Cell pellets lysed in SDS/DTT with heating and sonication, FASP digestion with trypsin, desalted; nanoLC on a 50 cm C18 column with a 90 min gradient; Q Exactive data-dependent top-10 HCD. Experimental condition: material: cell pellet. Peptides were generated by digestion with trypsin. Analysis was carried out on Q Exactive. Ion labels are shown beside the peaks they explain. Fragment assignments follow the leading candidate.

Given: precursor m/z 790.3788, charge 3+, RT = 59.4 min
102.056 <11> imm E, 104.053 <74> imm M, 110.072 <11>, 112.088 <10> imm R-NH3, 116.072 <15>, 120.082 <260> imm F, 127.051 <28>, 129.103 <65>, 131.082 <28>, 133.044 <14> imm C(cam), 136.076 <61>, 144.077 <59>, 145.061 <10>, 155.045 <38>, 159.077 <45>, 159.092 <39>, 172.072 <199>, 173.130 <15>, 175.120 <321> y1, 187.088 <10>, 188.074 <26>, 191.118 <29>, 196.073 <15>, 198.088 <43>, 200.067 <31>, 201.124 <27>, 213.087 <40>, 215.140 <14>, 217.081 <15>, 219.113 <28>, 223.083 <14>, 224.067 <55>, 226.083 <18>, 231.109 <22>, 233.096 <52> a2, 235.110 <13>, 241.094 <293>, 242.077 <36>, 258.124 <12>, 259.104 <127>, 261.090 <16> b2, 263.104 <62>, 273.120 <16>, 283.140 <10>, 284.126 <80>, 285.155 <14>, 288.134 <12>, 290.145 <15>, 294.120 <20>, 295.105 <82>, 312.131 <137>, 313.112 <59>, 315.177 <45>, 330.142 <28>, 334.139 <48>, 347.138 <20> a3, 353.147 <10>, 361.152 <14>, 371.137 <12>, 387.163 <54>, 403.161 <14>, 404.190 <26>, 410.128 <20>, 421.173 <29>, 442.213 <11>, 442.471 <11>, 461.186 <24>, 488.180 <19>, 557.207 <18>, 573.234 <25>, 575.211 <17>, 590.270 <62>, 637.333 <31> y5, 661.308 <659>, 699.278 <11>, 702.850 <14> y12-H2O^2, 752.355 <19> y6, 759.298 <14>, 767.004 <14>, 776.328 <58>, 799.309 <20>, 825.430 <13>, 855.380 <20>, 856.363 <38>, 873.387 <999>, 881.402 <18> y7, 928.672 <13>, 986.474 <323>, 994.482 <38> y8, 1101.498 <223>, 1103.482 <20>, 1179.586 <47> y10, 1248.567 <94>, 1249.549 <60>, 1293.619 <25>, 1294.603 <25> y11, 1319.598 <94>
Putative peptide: MENSC(+57.02)VLLQDGKIEDVFSER (prob. 0.90)
Intensity explained: 16% | Cleavages seen: 8 of 19 | From protein: N-acetylglucosamine-6-phosphate deacetylase (nagA, A0A0B7H168) | Precursor neutral mass: 2368.115 Da
Apparently also in the isolation window: NGSAFDIPDAWNDR/2 at m/z 789.35, with b2 172.072, b3 259.104, y2 290.145, b4 330.142, y3 404.190, y4 590.270, y5 661.308, y6 776.328, y7 873.387, y8 986.474, y9 1101.498, y10 1248.567, y11 1319.598